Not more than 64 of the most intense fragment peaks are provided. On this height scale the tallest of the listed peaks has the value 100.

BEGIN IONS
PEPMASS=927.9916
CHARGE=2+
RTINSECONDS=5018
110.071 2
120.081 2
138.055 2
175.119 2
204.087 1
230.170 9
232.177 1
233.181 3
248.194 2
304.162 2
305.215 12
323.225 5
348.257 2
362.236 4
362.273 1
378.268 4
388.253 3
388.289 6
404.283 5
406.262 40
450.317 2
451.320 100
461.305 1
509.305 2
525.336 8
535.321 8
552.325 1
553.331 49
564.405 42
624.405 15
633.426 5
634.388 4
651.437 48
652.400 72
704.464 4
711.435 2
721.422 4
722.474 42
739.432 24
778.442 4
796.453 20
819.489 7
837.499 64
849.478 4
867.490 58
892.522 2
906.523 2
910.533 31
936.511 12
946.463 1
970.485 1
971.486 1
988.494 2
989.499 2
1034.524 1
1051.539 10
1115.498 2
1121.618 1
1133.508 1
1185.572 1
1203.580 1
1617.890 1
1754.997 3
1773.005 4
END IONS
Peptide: [TMTpro]-TFVSGAC[Trioxidation]DASIK[TMTpro] 0.90
Molecular formula: C67[13C]14H133N15[15N]4O27S; Monoisotopic mass: 1853.9690 Da; Precursor error: -0.2 ppm; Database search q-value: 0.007; Neutral mass: 1853.969 Da
Peak assignments:
imm(F) 120.081
whole tag 305.215
a1 378.268
b1 406.262
y1 451.320
a2 525.336
b2-18 535.321
b2 553.331
y2 564.405
a3 624.405
y3-18 633.426
b3-18 634.388
y3 651.437
b3 652.400
y4-18 704.464
a4 711.435
b4-18 721.422
y4 722.474
b4 739.432
b5-18 778.442
b5 796.453
y5-18 819.489
y5 837.499
b6-18 849.478
b6 867.490
y6-18 970.485
y6-18 isotope 971.486
y6 988.494
y6 isotope 989.499
b8-18 1115.498
b8 1133.508
y9-18 1185.572
y9 1203.580

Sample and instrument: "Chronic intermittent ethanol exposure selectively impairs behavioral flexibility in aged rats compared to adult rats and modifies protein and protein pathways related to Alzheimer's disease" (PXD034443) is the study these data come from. Organism: Rattus norvegicus. Sample details: material: hippocampus; time: young adult (8 weeks old at start); tmt mix: ethanol gavage and water gavage rats; fraction: 2. Protease: trypsin. The instrument was Q Exactive HF.